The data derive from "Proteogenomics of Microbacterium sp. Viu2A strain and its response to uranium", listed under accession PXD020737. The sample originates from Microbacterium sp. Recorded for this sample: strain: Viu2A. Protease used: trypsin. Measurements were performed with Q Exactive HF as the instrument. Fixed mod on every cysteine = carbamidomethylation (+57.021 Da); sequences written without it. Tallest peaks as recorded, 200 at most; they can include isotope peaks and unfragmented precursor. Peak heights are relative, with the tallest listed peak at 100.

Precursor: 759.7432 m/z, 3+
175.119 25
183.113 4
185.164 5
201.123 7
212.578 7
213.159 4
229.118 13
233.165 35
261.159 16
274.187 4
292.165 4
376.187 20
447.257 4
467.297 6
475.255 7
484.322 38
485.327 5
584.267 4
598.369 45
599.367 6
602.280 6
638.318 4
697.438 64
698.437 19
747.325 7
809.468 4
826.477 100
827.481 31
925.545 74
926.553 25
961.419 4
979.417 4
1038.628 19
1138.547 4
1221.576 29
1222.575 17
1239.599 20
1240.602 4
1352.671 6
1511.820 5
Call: LFDVYKGEDATLVEVNPLVR
Reliability: 0.99
Molecular formula: C104H165N25O32; Precursor mass error: +1.1 ppm; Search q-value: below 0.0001; Protein: Succinate--CoA ligase [ADP-forming] subunit beta (sucC, A0AAD3X1V0); Measured neutral mass: 2276.208 Da; Residues whose order the peaks leave open: L1-F2, K6-A10, P17-L18
Assigned peaks: 175.12: y1; 274.19: y2; 484.32: y4; 598.37: y5; 697.44: y6; 826.48: y7; 925.55: y8; 1038.63: y9; 261.16: b2; 376.19: b3; 475.26: b4; 638.32: b5; 1138.55: b10; 1239.60: b11; 1352.67: b12; 467.30: y4-NH3; 1221.58: b11-H2O; 233.17: a2; 447.26: a4; 185.16: internal LV-CO; 201.12: internal VE-CO; 213.16: internal LV; 229.12: internal VE; 292.17: internal YK; 485.33: y4 isotope; 599.37: y5 isotope; 698.44: y6 isotope; 827.48: y7 isotope; 926.55: y8 isotope; 1222.58: b11-H2O isotope; 1240.60: b11 isotope